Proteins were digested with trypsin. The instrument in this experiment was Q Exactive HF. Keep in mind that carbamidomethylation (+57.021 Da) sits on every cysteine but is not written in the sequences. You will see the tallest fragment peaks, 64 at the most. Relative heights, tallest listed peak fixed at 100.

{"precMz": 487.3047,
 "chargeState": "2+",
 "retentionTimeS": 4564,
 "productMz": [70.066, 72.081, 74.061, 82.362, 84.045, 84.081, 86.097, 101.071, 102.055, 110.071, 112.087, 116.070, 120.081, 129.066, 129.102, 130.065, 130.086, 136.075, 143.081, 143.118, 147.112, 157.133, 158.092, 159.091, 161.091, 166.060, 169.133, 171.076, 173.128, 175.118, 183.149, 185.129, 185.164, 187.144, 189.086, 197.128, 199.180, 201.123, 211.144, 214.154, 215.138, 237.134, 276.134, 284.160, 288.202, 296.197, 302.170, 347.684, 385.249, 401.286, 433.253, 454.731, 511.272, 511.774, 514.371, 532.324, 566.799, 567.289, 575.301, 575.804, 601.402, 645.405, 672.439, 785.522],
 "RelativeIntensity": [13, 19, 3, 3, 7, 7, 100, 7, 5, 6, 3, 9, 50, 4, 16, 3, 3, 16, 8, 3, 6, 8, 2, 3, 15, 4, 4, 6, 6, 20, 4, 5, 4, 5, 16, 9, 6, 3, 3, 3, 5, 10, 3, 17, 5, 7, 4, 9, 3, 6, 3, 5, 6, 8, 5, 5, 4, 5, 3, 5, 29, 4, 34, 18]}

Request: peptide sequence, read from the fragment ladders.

Precursor at m/z 487.3047 and 2+, hence neutral mass 972.595 Da.

y series, C-terminal end first, starting from the mass of water plus a proton (19.018):
y1 175.118: +156.100 = R
y2 288.202: +113.084 = L/I
y3 401.286: +113.084 = L/I
y4 514.371: +113.085 = L/I
y5 601.402: +87.031 = S
y6 672.439: +71.037 = A
y7 785.522: +113.083 = L/I
Last y ion to MH+: 188.08 = possibly G + M, or S + T (order not shown)

b ions in order from the N-terminus, measured from a proton (1.007):
b2 189.086: +188.079 = possibly G + M, or S + T (order not shown)
b3 302.170: +113.084 = L/I

These singly charged ions give only part of the sequence: <gap 188.079>LASLLLR. Any L could be I.

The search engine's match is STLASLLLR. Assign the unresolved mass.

The gap of 188.079 is ST, calculated 188.080.
Peptide mass: 972.597 Da (calculated).

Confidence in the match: 0.99
Labelled peaks:
Imm-T: 74.061
Imm-L/I: 86.097
Imm-R-NH3: 112.087
LA-CO internal: 157.133
y1-NH3: 158.092
a2: 161.091
b2-H2O: 171.076
SL-CO internal: 173.128
y1: 175.118
LA internal: 185.129
TL-CO internal: 187.144
b2: 189.086
TL-H2O internal: 197.128
SL internal: 201.123
TL internal: 215.138
b3-H2O: 284.160
y2: 288.202
b3: 302.170
y3: 401.286
y4: 514.371
y5: 601.402
y6: 672.439
y7: 785.522